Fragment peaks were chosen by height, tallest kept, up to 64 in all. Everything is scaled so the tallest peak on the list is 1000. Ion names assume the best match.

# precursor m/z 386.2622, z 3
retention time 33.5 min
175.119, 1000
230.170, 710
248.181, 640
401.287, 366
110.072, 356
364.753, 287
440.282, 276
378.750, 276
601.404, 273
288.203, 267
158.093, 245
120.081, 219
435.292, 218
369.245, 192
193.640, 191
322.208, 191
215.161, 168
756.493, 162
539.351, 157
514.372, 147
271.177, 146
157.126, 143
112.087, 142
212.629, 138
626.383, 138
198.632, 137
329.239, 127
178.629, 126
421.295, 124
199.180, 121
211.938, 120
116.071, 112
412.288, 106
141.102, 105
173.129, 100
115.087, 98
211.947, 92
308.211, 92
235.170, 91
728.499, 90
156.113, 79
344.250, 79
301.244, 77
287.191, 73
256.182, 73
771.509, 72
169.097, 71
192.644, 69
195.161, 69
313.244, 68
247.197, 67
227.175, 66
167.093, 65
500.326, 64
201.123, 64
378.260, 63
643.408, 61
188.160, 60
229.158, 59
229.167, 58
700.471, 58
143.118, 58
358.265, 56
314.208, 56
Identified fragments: 175.119 is y1 | 288.203 is y2 | 401.287 is y3 | 514.372 is y4 | 601.404 is y5 | 700.471 is y6 | 771.509 is y7 | 193.640 is b1^2 | 229.158 is b2^2 | 643.408 is b4 | 322.208 is b4^2 | 756.493 is b5 | 378.750 is b5^2 | 435.292 is b6^2 | 158.093 is y1-17 | 271.177 is y2-17 | 440.282 is b2-17 | 539.351 is b3-17 | 626.383 is b4-17 | 728.499 is a5 | 173.129 is internal SL-28 | 199.180 is internal LL-28 | 201.123 is internal SL | 227.175 is internal LL | 314.208 is internal SLL | 112.087 is R-17 immonium | 230.170 is intact tag
Top candidate: (tmt)-RAVSLLIR, 0.99
Modified residues: a TMT 6/10/11-plex tag on the N-terminus
Monoisotopic mass: 1155.7655 Da
Share of listed intensity explained: 55%
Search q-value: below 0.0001
Precursor neutral mass: 1155.765 Da

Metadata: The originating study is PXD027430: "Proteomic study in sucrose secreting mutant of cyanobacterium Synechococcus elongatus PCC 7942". Organism: Synechococcus elongatus PCC 7942 = FACHB-805. Recorded for this sample: strain: PCC 7942. Enzyme used for proteolysis: trypsin. The experiment used Q Exactive HF as its mass spectrometer.